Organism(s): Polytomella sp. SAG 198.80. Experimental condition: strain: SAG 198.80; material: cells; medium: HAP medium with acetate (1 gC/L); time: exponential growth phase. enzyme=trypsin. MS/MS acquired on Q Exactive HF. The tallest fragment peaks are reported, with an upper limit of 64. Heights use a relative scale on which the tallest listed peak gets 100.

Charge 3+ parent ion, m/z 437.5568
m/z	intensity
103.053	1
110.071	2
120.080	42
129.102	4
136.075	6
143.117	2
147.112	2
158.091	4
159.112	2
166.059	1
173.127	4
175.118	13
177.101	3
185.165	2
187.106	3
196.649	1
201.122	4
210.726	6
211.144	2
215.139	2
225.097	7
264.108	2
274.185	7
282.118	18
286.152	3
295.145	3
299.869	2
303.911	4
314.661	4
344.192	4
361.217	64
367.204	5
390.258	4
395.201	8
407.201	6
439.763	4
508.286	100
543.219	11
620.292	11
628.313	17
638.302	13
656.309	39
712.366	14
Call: SHGLFGGFFSVR
Confidence: almost certain
Alternatives: nothing close
Molecular formula: C62H87N17O15
Monoisotopic mass: 1309.6568 Da
Matched intensity: 80%
Source protein: OPA3-like protein (PPAR00522_LOCUS14984, A0A7S0YP67)
Residues: 176-187
Neutral mass: 1309.649 Da
Labelled peaks: 110.07: imm H, 120.08: imm F, 158.09: y1-NH3, 159.11: internal-SV-CO, 175.12: y1, 187.11: internal-SV, 225.10: b2, 264.11: b3-H2O, 274.19: y2, 282.12: b3, 344.19: y3-NH3, 361.22: y3, 367.20: a4, 395.20: b4, 508.29: y4, 628.31: a7, 638.30: b7-H2O, 656.31: b7, 712.37: y6